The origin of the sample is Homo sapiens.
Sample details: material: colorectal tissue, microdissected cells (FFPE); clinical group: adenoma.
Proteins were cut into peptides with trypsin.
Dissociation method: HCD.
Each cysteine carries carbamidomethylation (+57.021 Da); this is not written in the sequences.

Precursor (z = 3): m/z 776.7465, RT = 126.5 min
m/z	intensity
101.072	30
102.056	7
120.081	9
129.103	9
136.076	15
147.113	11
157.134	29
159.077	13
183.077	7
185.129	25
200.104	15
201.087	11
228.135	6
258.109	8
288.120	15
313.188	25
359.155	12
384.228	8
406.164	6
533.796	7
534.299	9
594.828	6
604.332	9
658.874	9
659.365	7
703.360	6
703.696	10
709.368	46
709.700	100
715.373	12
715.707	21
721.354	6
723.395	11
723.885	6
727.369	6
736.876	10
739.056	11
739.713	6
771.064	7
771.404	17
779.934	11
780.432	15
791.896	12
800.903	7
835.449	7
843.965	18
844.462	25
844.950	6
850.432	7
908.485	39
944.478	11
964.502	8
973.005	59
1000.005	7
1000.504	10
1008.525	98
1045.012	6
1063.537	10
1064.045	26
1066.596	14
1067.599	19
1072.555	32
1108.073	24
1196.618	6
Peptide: LAQAEEQLEQETRERILSGK
ID confidence: 99%
Also possible: n/a
Modifications: none
Molecular formula: C97H166N30O36
Calculated mass: 2327.2081 Da
Protein match: Myosin-14 (MYH14, Q7Z406)
Location: 1840-1859
Organism: Homo sapiens
Ion assignments: 101.072: immonium Q, 102.056: immonium E, 129.103: y1-H2O+, 147.113: y1+, 157.134: a2+, 183.077: int AE-H2O, 185.129: b2+, 200.104: int AQ, 201.087: int AE, 258.109: int EQ, 313.188: b3+, 359.155: int QET, 384.228: b4+, 658.874: y11++, 715.373: y18+++, 715.707: y18+++ isotope, 723.395: y12++, 739.056: y19+++, 771.064: prec-NH3+++, 771.404: prec-NH3+++ isotope, 779.934: y13++, 780.432: y13++ isotope, 835.449: y14-NH3++, 843.965: y14++, 844.462: y14++ isotope, 908.485: y15++, 964.502: y16-NH3++, 973.005: y16++, 1000.005: y17-NH3++, 1000.504: y17-NH3++ isotope, 1008.525: y17++, 1064.045: y18-NH3++, 1072.555: y18++, 1108.073: y19++